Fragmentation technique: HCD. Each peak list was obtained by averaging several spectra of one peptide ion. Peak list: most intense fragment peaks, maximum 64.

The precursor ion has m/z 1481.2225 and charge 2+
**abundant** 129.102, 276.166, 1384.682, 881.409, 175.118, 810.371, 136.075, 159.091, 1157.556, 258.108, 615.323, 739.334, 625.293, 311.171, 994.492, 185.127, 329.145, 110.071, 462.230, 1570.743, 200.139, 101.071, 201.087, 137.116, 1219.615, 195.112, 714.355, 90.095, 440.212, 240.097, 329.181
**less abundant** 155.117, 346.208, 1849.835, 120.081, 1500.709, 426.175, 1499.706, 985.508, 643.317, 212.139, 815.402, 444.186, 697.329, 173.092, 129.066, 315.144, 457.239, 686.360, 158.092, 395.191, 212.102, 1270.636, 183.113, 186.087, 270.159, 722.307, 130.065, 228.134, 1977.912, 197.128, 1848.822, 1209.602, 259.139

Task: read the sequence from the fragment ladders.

The precursor has m/z 1481.2225 and charge 2+, which gives a neutral mass of 2960.430 Da.

We read the y series from the C-terminus, starting from water plus a proton (19.018):
y1 175.118: +156.100 = R
y2 276.166: +101.048 = T
y? 462.230: +186.064 = perhaps W, or A + D, or E + G (order unknown)
y? 625.293: +163.063 = Y
y? 739.334: +114.041 = N
y? 810.371: +71.037 = A
y? 881.409: +71.038 = A
y? 994.492: +113.083 = L/I
y? 1157.556: +163.064 = Y
y? 1270.636: +113.080 = L/I
y? 1384.682: +114.046 = N
y? 1499.706: +115.024 = perhaps D
y? 1570.743: +71.037 = A
y? 1848.822: +278.079 = perhaps D + Y, or M + M(+15.99) (order unknown)
Final y -> MH+: 1112.62 = residues not identified by this step

b ladder (N-terminus first), start = proton (1.007):
b2 200.139: +199.132 = perhaps A + K (order unknown)
b3 329.181: +129.042 = E
b4 457.239: +128.058 = Q
b5 643.317: +186.078 = W
b6 714.355: +71.038 = A
b7 815.402: +101.047 = T
b9 985.508: +170.106 = perhaps A + V, or G + L/I (order unknown)

The complement of y 1848.822 lies 128.12 from b 985.508: K

Reading, N- to C-terminus: (199.132 Da)EQWAT(170.106 Da)K(278.079 Da)A(115.024 Da)NLYLAANY(186.064 Da)TR (unresolved stretches are given as masses). L = Leu or Ile.

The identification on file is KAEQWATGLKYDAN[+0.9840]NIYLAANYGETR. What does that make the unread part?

The gap of 199.132 is KA, calculated 199.132.
The gap of 170.106 is GL, calculated 170.106.
The gap of 278.079 is YD, calculated 278.090.
The gap of 115.024 is N[+0.9840], calculated 115.027.
The gap of 186.064 is GE, calculated 186.064.
Peptide mass: 2960.430 Da (calculated).

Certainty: 95%
Fragment assignments:
y1 175.12
y2 276.17
y4 462.23
y5 625.29
y6 739.33
y7 810.37
y8 881.41
y9 994.49
y10 1157.56
y11 1270.64
y12 1384.68
y13 1499.71
y14 1570.74
y16 1848.82
b2 200.14
b3 329.18
b4 457.24
b5 643.32
b6 714.36
b7 815.40
b9 985.51
y1-NH3 158.09
y2-NH3 259.14
y6-NH3 722.31
b2-NH3 183.11
b3-H2O 311.17
b4-NH3 440.21
b6-NH3 697.33
a5 615.32
a6 686.36
int AT 173.09
int LA 185.13
int AN 186.09
int AE 201.09
int NI 228.13
int EQ-H2O 240.10
int EQ 258.11
int QW 315.14
int AEQ 329.15
int EQW-H2O 426.18
int EQW 444.19
imm(Q) 101.07
imm(Y) 136.08
imm(W) 159.09
y13 M+1 1500.71
y16 M+1 1849.84